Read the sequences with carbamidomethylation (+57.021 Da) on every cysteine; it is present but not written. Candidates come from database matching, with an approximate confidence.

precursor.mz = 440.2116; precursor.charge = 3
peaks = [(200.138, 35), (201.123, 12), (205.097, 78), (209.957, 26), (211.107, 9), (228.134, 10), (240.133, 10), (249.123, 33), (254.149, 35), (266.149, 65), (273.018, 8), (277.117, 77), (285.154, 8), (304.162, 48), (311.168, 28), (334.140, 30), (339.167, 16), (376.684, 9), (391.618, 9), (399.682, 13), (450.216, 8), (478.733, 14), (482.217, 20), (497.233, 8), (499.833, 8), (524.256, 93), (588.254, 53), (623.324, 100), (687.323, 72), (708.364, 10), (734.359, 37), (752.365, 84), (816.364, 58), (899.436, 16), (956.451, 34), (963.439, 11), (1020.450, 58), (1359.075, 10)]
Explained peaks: 304.16 -> y2 +ER, 588.25 -> y4 +M[+15.9949]H, 687.32 -> y5 +V, 816.36 -> y6 +E, 963.44 -> y7 +F, 482.22 -> y7^2+, 1020.45 -> y8 +G, 524.26 -> y4-64, 623.32 -> y5-64, 752.37 -> y6-64, 399.68 -> y6-18^2+, 899.44 -> y7-64, 956.45 -> y8-64, 339.17 -> b4-17, 285.15 -> internal-NLG, 334.14 -> internal-GFE
ID: ANLGFEVM[+15.9949]HER
Estimated confidence: high, 98%
Chemical formula: C56H87N17O18S; Precursor error: -0.5 ppm; Explained intensity: 57%

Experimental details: The study's record names Synechococcus sp. and Picosynechococcus sp. PCC 7002. Sample details: strain: PCC 7002; material: cells; medium: A+ medium, 37 °C, continuous light; treatment: biotin-phenol 2.5 mM 30 min then H2O2 10 mM 1 min (APEX2 labelling); extract: streptavidin enrichment of biotinylated proteins, on-bead trypsin digest. The peptides come from proteins digested with trypsin. Acquisition instrument: Q Exactive HF-X. These are deconvoluted peaks, so an ion of higher charge, the precursor included, can appear at its 1+ m/z.